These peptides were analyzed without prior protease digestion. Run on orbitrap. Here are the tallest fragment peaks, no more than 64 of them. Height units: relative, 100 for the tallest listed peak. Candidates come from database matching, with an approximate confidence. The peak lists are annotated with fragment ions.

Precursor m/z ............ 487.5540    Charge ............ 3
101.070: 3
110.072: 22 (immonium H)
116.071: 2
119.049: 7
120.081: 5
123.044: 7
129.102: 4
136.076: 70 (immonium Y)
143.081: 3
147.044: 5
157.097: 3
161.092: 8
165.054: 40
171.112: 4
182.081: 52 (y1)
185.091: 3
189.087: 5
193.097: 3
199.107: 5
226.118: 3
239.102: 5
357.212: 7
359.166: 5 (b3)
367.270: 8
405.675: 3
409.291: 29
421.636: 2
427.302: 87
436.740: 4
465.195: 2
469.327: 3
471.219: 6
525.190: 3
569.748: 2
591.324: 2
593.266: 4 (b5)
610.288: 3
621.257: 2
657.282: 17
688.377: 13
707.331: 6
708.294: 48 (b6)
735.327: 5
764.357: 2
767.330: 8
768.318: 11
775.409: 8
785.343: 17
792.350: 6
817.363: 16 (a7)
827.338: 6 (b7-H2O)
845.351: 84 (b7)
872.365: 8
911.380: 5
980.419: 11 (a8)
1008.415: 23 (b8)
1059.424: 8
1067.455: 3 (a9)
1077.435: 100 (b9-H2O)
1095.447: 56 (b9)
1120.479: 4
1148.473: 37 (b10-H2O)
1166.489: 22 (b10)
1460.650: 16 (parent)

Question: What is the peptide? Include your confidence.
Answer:
#1 RSDAYDHYSAIY (0.99)
Probably co-isolated: TPSPPHPQL, charge 2, m/z 487.26; its peaks: b2 199.11, y3 357.21, y5 591.32, y6 688.38, y7 775.41